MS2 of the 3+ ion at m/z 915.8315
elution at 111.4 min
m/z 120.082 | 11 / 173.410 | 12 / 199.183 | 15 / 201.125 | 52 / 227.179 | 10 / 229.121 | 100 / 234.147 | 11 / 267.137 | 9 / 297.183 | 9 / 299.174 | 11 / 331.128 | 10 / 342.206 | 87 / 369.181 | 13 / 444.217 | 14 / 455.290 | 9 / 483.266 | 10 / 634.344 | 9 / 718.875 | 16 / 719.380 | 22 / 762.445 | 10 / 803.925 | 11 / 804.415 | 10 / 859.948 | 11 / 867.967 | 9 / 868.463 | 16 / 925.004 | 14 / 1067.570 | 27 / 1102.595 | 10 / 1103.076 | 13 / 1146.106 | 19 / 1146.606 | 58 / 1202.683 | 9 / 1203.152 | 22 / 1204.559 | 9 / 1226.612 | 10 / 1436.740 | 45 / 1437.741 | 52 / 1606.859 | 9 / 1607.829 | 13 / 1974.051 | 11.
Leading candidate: DLLISAGDLIQGLPLSDFDKGETISK (probable, 90%)
Modified residues: none
Formula: C122H201N29O42
Theoretical neutral mass: 2744.4484 Da
Precursor error: +8.8 ppm
Intensity explained: 68%
Bonds covered: 11 of 25
Stretches of unproven order: D1-L2, A6-I10, G12-L13, P14-L15, S16-D19, G21-I24, S25-K26
Assigned peaks:
120.082 → imm. F
199.183 → int. LL-CO
201.125 → a2
227.179 → int. LL
229.121 → b2
234.147 → y2
299.174 → int. IQG
331.128 → int. SAGD
342.206 → b3
455.290 → b4
634.344 → y6
718.875 → y13++
719.380 → y13++ 13C
762.445 → y7
803.925 → y15++
867.967 → y16++
868.463 → y16++ 13C
1102.595 → y21++
1146.106 → y22++
1226.612 → y11
1436.740 → y13
1437.741 → y13 13C
1606.859 → y15

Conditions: Protein digestion was performed with trypsin. Spectra from Orbitrap Fusion, fragmentation method HCD.